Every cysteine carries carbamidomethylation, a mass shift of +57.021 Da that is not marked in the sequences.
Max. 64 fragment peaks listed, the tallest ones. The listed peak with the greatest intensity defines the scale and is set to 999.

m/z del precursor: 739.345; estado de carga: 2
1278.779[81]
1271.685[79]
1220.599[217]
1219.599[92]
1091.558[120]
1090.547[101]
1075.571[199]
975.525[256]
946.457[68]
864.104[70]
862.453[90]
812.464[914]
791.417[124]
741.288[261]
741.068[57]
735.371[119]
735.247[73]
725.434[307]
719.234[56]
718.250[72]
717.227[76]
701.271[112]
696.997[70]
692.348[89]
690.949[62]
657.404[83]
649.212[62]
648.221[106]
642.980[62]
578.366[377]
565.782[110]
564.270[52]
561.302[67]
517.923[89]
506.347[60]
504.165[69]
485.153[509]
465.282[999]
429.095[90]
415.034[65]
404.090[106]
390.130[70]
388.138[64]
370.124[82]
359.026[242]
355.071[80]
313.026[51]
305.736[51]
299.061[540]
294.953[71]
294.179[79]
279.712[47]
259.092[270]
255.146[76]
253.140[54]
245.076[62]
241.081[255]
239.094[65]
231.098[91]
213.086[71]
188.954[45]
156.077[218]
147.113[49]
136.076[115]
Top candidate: EEEN[+0.9840]YSFLPLVH, probability 0.99
Modified residues: deamidation on N4; Chemical formula: C68H96N14O23; Organism: Homo sapiens
Assigned peaks:
136.076 → immonium Y
156.077 → y(1)
231.098 → a(2)
241.081 → b(2)-H2O
245.076 → int EN[+0.9840]
255.146 → y(2)
259.092 → b(2)
370.124 → b(3)-H2O
388.138 → b(3)
465.282 → y(4)
485.153 → b(4)-H2O
578.366 → y(5)
725.434 → y(6)
735.247 → b(6)-H2O
812.464 → y(7)
975.525 → y(8)
1090.547 → y(9)
1091.558 → y(9) M+1
1219.599 → y(10)

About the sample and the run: The specimen is from Homo sapiens. Fragmentation = HCD.